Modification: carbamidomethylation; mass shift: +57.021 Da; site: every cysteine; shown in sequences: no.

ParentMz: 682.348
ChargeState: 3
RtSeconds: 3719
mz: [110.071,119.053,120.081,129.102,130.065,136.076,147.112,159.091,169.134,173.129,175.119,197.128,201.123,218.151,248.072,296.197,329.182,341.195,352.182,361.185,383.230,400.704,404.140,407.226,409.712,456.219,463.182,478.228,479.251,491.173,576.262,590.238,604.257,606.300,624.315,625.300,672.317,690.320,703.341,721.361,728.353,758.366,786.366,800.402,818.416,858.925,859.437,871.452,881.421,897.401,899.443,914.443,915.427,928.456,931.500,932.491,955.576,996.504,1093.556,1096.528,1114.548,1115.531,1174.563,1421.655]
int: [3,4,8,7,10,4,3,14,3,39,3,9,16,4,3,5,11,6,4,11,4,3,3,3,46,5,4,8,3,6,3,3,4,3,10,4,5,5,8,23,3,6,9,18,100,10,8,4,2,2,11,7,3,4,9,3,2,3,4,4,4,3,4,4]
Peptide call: SLQPVVSCGWLPPPAN(+0.98)GHK - 99%
Modified residues: deamidation on N16; Chemical formula: C92H141N25O26S; Calculated mass: 2044.0200 Da; Share of listed intensity explained: 69%; Cleavages seen: 11 of 18; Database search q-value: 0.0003; Protein match: Sushi domain-containing protein 2 (Susd2, Q9DBX3); Residues: 715-733; Neutral mass: 2044.022 Da; Order taken from the database: S1-L2, P4-V6, S7-G9, P14-A15, G17-H18
Labelled peaks: y1 147.112, y3 341.195, y4 456.219, y6 624.315, y7 721.361, y7^2 361.185, y8 818.416, y8^2 409.712, y9 931.500, y13 1421.655, y16^2 858.925, b2 201.123, b3 329.182, b9 928.456, b10 1114.548, y1-H2O 129.102, y17-NH3^2 914.443, b10-H2O 1096.528, a2 173.129, PV-CO internal 169.134, PV internal 197.128, SC internal 248.072, PVV internal 296.197, PVVS internal 383.230, CGW internal 404.140, PPPAN(+0.98) internal 478.228, SCGW internal 491.173, Imm-H 110.071, Imm-W 159.091

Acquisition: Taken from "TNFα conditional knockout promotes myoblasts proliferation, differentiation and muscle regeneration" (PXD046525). The biological material was derived from Mus musculus. Conditions of this sample: material: primary myoblasts; genotype: floxed control (Tnf flox); time: 2 days differentiation; extract: nuclear protein fraction. Protease for the digest: trypsin. Peptides were fragmented with HCD and the spectra were recorded on Orbitrap Exploris 480.